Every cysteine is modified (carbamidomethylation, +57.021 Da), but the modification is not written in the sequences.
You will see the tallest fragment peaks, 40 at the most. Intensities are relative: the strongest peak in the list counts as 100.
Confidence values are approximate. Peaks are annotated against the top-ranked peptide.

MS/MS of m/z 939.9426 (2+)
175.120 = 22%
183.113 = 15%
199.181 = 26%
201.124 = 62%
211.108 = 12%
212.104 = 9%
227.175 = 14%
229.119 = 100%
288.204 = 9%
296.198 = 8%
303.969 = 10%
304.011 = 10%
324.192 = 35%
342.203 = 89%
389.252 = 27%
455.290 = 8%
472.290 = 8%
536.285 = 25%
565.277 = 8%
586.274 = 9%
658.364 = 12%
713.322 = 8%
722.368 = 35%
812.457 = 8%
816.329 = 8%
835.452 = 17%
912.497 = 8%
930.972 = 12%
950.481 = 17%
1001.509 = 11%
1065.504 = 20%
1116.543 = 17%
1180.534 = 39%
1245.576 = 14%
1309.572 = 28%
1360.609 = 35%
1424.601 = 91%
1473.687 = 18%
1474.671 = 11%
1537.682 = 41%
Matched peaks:
175.12,y1
199.18,LL-CO internal
201.12,a2
211.11,b2-H2O
227.18,LL internal
229.12,b2
288.20,y2
324.19,b3-H2O
342.20,b3
389.25,y3
455.29,b4
472.29,y4-CH4SO
536.29,y4
658.36,y5-CH4SO
722.37,y5
835.45,y6
950.48,y7
1001.51,y8-CH4SO
1065.50,y8
1180.53,y9
1245.58,y10-CH4SO
1309.57,y10
1360.61,y11-CH4SO
1424.60,y11
1473.69,y12-CH4SO
1537.68,y12
Sequence: EVLLDEDDDLWM[+15.9949]TLR
P(correct): 0.99
Chemical formula: C81H127N19O30S
Monoisotopic mass: 1877.8717 Da
From protein: Syntaxin-binding protein 1 (stxbp1b, A2BGE0)
Position in protein: 278-292
Taxon: Danio rerio
Order not fixed by the main ion series: E1-V2

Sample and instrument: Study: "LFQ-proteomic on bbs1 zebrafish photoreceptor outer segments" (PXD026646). The sample was prepared from Danio rerio. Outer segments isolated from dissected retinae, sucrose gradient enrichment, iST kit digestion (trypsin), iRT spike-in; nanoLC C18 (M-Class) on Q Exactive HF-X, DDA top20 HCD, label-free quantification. Recorded for this sample: material: photoreceptor outer segments (retina); genotype: bbs1 knockout; time: adult, 5 months; extract: sucrose gradient enriched outer segments. Peptides were produced with trypsin as the protease. Method used for fragmentation: HCD.